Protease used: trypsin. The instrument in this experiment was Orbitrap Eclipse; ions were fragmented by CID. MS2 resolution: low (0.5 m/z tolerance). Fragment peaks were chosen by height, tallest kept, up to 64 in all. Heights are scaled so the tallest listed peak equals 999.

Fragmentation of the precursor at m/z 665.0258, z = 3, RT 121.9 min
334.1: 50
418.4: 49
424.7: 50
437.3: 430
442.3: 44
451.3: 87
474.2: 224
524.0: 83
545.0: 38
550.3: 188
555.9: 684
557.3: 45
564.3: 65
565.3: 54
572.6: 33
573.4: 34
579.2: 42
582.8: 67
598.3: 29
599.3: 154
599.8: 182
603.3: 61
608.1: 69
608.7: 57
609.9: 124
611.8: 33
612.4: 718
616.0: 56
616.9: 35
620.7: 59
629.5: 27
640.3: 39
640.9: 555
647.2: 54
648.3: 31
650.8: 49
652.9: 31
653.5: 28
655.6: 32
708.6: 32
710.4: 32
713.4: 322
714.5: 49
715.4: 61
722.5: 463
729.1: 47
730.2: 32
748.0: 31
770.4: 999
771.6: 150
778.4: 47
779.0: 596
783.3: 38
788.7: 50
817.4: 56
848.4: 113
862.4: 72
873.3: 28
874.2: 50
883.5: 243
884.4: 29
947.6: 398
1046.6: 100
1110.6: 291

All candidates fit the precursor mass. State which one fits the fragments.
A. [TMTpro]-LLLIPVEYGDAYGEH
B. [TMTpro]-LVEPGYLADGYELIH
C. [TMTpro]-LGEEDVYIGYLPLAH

Final answer: C, [TMTpro]-LGEEDVYIGYLPLAH. The number of matched b and y ions is 3 for A, 2 for B and 14 for C.

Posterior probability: 99%
Annotated peaks: {"418.4": "b1", "437.3": "y4", "442.3": "y8^2", "474.2": "b6^2", "524.0": "y9^2", "550.3": "y5", "555.9": "b7^2", "573.4": "y10^2", "612.4": "b8^2", "640.9": "b9^2", "713.4": "y6", "714.5": "y6 iso1", "715.4": "b4-H2O", "722.5": "b10^2", "770.4": "y7", "771.6": "y7 iso1", "779.0": "b11^2", "848.4": "b5", "883.5": "y8", "884.4": "y8 iso1", "947.6": "b6", "1046.6": "y9", "1110.6": "b7"}